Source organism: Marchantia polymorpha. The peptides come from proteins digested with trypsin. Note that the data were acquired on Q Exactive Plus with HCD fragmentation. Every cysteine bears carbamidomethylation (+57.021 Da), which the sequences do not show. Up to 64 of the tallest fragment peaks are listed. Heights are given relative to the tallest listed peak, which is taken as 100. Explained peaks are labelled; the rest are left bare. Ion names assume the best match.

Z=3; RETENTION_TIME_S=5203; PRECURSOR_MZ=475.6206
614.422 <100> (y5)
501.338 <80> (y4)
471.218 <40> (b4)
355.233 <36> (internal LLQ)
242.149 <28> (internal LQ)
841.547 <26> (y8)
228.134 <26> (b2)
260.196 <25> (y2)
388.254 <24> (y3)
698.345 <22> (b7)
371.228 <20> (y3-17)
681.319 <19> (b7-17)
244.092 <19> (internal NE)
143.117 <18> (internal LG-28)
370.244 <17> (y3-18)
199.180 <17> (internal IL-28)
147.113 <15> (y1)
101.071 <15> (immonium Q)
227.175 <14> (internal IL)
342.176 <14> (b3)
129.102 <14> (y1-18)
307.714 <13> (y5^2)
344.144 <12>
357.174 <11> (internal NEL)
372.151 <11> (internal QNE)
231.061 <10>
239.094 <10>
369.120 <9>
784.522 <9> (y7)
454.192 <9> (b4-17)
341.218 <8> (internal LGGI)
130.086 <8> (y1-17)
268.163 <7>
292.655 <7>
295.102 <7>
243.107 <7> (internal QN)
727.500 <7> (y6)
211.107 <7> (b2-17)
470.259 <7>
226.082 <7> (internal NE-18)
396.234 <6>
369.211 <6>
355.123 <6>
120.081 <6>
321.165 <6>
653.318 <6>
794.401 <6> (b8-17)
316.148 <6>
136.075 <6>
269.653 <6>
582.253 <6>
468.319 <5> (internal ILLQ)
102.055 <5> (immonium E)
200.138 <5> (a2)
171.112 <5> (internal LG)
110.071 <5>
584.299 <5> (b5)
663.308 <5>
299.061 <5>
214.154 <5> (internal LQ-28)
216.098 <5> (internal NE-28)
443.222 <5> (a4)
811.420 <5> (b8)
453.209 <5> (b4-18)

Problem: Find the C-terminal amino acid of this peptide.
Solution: Lysine [K].

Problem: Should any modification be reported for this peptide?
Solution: The answer is no.

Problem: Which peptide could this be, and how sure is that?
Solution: VQNELGGILLQIK, 0.99

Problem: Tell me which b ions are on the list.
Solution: b2, b3, b4, b5, b7 and b8.

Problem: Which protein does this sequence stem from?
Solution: Uncharacterized protein (Mp_1g15670, A0AAF6AQJ5), residues 188 to 200 (other genes whose proteins hold it: 1).

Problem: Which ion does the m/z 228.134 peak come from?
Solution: m/z 228.134 is b2: the first 2 residues (VQ), charge 1+.